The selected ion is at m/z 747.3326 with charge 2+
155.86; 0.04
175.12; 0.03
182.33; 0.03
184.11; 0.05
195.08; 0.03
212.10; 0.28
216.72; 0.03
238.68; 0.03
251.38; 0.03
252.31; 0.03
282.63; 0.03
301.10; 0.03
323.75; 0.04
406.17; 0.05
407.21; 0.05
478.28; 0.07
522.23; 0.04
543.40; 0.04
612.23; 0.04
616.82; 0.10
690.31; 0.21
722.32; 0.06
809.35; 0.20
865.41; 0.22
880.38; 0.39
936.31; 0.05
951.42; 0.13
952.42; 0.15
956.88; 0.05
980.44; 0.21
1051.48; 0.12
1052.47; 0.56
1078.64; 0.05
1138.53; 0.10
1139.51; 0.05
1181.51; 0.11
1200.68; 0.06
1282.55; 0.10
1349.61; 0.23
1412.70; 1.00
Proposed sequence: NPTETAASAEDMTR
Certainty: high
Modified residues: none | Chemical formula: C58H96N18O26S | Calculated mass: 1492.6464 Da | Precursor mass error: +2.9 ppm | Intensity explained: 46% | Cleavages seen: 11 of 13 | Neutral mass: 1492.651 Da
What each peak is: 175.12 y(1) +R; 407.21 y(3) +MT; 522.23 y(4) +D; 722.32 y(6) +AE; 809.35 y(7) +S; 880.38 y(8) +A; 951.42 y(9) +A; 1052.47 y(10) +T; 1181.51 y(11) +E; 1282.55 y(12) +T; 690.31 y(13)++ +P; 212.10 b(2) +NP; 195.08 b(2)-NH3; 184.11 a(2); 952.42 y(9) 13C

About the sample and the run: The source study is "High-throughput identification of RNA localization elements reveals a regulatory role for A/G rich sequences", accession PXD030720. The sample comes from Mus musculus. The sample: material: RNA pull-down eluate from differentiated neuronal cell lysate; extract: desthiobiotinylated RNA affinity purification. The proteins had been digested by trypsin. Note that the instrument was Q Exactive HF. The peak lists were processed by MaxQuant, which moves fragments of known charge to their 1+ m/z.